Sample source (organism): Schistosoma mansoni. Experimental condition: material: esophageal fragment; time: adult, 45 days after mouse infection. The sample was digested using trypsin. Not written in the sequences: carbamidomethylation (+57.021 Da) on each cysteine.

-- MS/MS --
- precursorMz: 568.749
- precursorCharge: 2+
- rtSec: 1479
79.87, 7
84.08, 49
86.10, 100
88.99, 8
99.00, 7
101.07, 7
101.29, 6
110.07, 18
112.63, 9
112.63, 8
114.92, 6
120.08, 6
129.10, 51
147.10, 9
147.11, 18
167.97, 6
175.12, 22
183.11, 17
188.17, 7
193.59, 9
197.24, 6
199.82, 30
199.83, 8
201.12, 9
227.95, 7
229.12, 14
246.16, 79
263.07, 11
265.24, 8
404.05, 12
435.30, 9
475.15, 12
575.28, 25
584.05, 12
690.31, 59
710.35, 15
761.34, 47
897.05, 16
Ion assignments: 175.12 = y1+, 246.16 = y2+, 575.28 = y5+, 690.31 = y6+, 761.34 = y7+, 229.12 = b2+, 201.12 = a2+, 263.07 = int. DM[+15.9949], 86.10 = immonium L/I
Potential peptides:
  LDM[+15.9949]ADDVDAR (near certain, 99%)
Mods: oxidation on M3
Elemental formula: C44H73N13O20S
Matched intensity: 49%
Bond coverage: 6 of 9
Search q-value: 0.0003
Precursor neutral mass: 1135.483 Da